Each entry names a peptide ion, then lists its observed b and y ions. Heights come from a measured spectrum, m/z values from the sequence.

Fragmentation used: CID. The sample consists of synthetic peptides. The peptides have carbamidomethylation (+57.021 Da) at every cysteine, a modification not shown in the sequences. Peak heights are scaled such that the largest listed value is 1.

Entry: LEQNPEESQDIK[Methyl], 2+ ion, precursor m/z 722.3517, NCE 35
243.134 | 0.090 [b2]
274.213 | 0.140 [y2]
367.190 | 0.220 [y6^2]
371.193 | 0.080 [b3]
389.239 | 0.030 [y3]
480.238 | 0.060 [y8^2]
485.235 | 0.280 [b4]
517.298 | 0.050 [y4]
537.259 | 0.020 [y9^2]
582.288 | 0.020 [b5]
601.288 | 0.400 [y10^2]
604.330 | 0.240 [y5]
665.810 | 0.060 [y11^2]
711.331 | 0.040 [b6]
733.373 | 0.100 [y6]
840.373 | 0.070 [b7]
862.415 | 0.050 [y7]
927.405 | 0.030 [b8]
959.468 | 1.000 [y8]
1055.464 | 0.020 [b9]
1073.511 | 0.330 [y9]
1170.491 | 0.190 [b10]
1201.570 | 0.070 [y10]
1283.575 | 0.050 [b11]

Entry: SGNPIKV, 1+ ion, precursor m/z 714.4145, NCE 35
246.181 | 0.250 [y2]
259.104 | 0.104 [b3]
356.156 | 0.333 [b4]
456.318 | 0.979 [y4]
469.241 | 1.000 [b5]
570.361 | 0.167 [y5]
597.336 | 0.312 [b6]
627.382 | 0.021 [y6]

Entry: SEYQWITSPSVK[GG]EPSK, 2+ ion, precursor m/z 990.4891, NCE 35
331.198 | 0.100 [y3]
380.145 | 0.030 [b3]
460.240 | 0.060 [y4]
493.269 | 0.010 [y8^2]
508.204 | 0.060 [b4]
694.283 | 0.220 [b5]
702.378 | 0.200 [y5]
736.891 | 0.030 [y12^2]
760.873 | 0.020 [b12^2]
800.920 | 0.030 [y13^2]
801.446 | 0.070 [y6]
807.367 | 0.190 [b6]
873.920 | 0.020 [b14^2]
882.452 | 0.160 [y14^2]
888.479 | 0.040 [y7]
908.415 | 0.130 [b7]
946.973 | 0.100 [y15^2]
995.447 | 0.020 [b8]
1072.563 | 0.550 [y9]
1173.611 | 1.000 [y10]
1179.532 | 0.010 [b10]
1278.600 | 0.030 [b11]
1286.695 | 0.460 [y11]
1472.774 | 0.220 [y12]
1520.738 | 0.070 [b12]
1600.833 | 0.010 [y13]
1649.781 | 0.160 [b13]

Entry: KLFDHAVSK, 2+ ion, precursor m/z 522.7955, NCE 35
234.145 | 0.259 [y2]
242.186 | 0.093 [b2]
333.213 | 0.111 [y3]
356.692 | 0.037 [b6^2]
389.255 | 0.056 [b3]
402.206 | 0.074 [y7^2]
404.250 | 0.111 [y4]
406.227 | 0.056 [b7^2]
449.743 | 0.111 [b8^2]
458.748 | 0.519 [y8^2]
504.282 | 1.000 [b4]
541.309 | 0.759 [y5]
641.341 | 0.074 [b5]
656.336 | 0.185 [y6]
712.378 | 0.074 [b6]
803.405 | 0.815 [y7]
811.446 | 0.537 [b7]
898.478 | 0.315 [b8]
916.489 | 0.778 [y8]

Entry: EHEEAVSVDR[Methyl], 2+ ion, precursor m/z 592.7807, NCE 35
189.135 | 0.120 [y1]
267.109 | 0.250 [b2]
304.162 | 0.110 [y2]
396.151 | 0.170 [b3]
403.230 | 0.110 [y3]
490.262 | 1.000 [y4]
525.194 | 0.080 [b4]
528.259 | 0.240 [y9^2]
589.330 | 0.030 [y5]
660.367 | 0.410 [y6]
695.299 | 0.220 [b6]
782.332 | 0.030 [b7]
789.410 | 0.420 [y7]
881.400 | 0.020 [b8]
918.453 | 0.780 [y8]
996.427 | 0.060 [b9]

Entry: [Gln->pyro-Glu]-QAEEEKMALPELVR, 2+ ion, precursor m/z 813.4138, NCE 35
312.119 | 0.050 [b3]
387.271 | 0.070 [y3]
441.162 | 0.060 [b4]
516.314 | 0.020 [y4]
528.815 | 0.080 [y9^2]
555.760 | 0.040 [b10^2]
570.204 | 0.060 [b5]
593.337 | 0.110 [y10^2]
613.367 | 1.000 [y5]
657.858 | 0.020 [y11^2]
698.299 | 0.030 [b6]
722.379 | 0.020 [y12^2]
726.451 | 0.450 [y6]
797.488 | 0.680 [y7]
829.340 | 0.150 [b7]
900.377 | 0.120 [b8]
928.528 | 0.780 [y8]
1013.461 | 0.120 [b9]
1056.623 | 0.200 [y9]
1110.514 | 0.010 [b10]
1185.666 | 0.040 [y10]
1239.556 | 0.030 [b11]
1352.640 | 0.010 [b12]
1451.709 | 0.030 [b13]